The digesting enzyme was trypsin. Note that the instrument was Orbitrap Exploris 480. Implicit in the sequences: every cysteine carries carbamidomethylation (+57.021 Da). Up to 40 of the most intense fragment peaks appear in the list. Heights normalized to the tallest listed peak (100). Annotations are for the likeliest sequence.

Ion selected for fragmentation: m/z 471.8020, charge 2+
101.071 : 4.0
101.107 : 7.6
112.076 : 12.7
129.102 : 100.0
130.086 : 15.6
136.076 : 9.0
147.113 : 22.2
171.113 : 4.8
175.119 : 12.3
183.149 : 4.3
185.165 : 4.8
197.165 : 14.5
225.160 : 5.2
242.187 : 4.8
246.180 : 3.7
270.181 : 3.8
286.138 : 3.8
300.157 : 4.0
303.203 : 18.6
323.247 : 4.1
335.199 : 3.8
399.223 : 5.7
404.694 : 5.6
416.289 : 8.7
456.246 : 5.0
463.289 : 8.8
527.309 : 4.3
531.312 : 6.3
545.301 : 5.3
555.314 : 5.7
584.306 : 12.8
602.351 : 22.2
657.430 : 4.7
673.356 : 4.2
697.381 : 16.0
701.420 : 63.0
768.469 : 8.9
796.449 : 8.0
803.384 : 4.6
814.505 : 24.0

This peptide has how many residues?
The peptide has 8 residues.

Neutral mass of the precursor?
(m/z − 1.00728) × 2 = 941.589 Da.

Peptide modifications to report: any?
Yes. Mods: formylation on K7.

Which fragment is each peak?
[(147.113, "y1"), (303.203, "y2"), (416.289, "y3"), (531.312, "y4"), (602.351, "y5"), (701.420, "y6"), (814.505, "y7"), (242.187, "b2"), (129.102, "y1-H2O"), (130.086, "y1-NH3"), (225.160, "b2-NH3"), (323.247, "b3-H2O"), (101.107, "a1"), (463.289, "prec-NH3^2"), (171.113, "VA internal"), (270.181, "LK(+27.99) internal"), (286.138, "VAD internal"), (300.157, "ADL internal"), (399.223, "IVAD internal"), (456.246, "ADLK(+27.99) internal")]

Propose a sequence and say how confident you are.
KIVADLK(+27.99)K (confidence 0.90)

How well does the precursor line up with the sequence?
m/z calculated: 471.8028. Resulting error: -1.6 ppm.

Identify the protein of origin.
Cytochrome b-c1 complex subunit 2, mitochondrial (QCR2, P07257), residues 303 to 310.

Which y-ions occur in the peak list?
y1, y2, y3, y4, y5, y6 and y7.